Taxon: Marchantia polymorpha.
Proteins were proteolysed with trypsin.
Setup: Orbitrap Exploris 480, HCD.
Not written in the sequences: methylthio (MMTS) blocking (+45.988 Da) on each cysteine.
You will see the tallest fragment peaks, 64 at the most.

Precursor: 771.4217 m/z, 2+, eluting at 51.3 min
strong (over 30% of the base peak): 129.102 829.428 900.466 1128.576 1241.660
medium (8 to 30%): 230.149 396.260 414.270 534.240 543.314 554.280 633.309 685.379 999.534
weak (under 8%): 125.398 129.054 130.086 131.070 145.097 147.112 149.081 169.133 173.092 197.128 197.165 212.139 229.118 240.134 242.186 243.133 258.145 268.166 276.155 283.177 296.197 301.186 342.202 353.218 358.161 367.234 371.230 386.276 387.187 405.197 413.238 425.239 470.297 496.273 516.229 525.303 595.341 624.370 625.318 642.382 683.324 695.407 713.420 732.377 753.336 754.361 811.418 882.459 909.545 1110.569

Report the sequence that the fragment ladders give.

Precursor neutral mass is 1540.829 Da (m/z 771.4217, charge state 2+).

Take water plus a proton (19.018) as the start and read the y series from the C-terminus:
y1 147.112: +128.094 = K
y2 276.155: +129.043 = E
y3 405.197: +129.042 = E
y4 534.240: +129.043 = E
y5 633.309: +99.069 = V
y6 732.377: +99.068 = V
y7 829.428: +97.051 = P
y8 900.466: +71.038 = A
y9 999.534: +99.068 = V
y10 1128.576: +129.042 = E
y11 1241.660: +113.084 = L/I
From the last y ion to the whole peptide (MH+): 300.18 = a gap (residues unknown)

b series (read from the N-terminus; start 1.007, a proton):
b2 173.092: +172.085 = possibly A + T
b3 301.186: +128.094 = K
b4 414.270: +113.084 = L/I
b5 543.314: +129.044 = E
b6 642.382: +99.068 = V
b7 713.420: +71.038 = A
b9 909.545: +196.125 = possibly P + V

These steps get as far as [172.085 Da]KLEVAPVVEEEK, leaving the gaps open. Mass does not tell L from I, so L stands for either.

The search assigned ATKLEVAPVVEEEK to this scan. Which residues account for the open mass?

AT weighs 172.085, for the gap of 172.085.
The peptide's calculated mass is 1540.835 Da.

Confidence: almost certain
Assignments:
mz,ion
129.102,y1-18
130.086,y1-17
145.097,a2
147.112,y1
169.133,int(PV-28)
173.092,b2
197.128,int(PV)
212.139,int(TK-18)
229.118,int(EV)
230.149,int(TK)
242.186,int(KL)
243.133,int(LE)
258.145,y2-18
268.166,int(VAP)
276.155,y2
283.177,b3-18
296.197,int(PVV)
301.186,b3
342.202,int(LEV)
353.218,int(KLE-18)
358.161,int(VEE)
367.234,int(VAPV)
371.230,int(KLE)
386.276,a4
387.187,y3-18
396.260,b4-18
405.197,y3
413.238,int(LEVA)
414.270,b4
425.239,int(PVVE)
470.297,int(KLEV)
516.229,y4-18
525.303,b5-18
534.240,y4
543.314,b5
554.280,int(PVVEE)
624.370,b6-18
633.309,y5
642.382,b6
683.324,int(PVVEEE)
685.379,y12^2
695.407,b7-18
713.420,b7
732.377,y6
811.418,y7-18
829.428,y7
882.459,y8-18
900.466,y8
909.545,b9
999.534,y9
1110.569,y10-18
1128.576,y10
1241.660,y11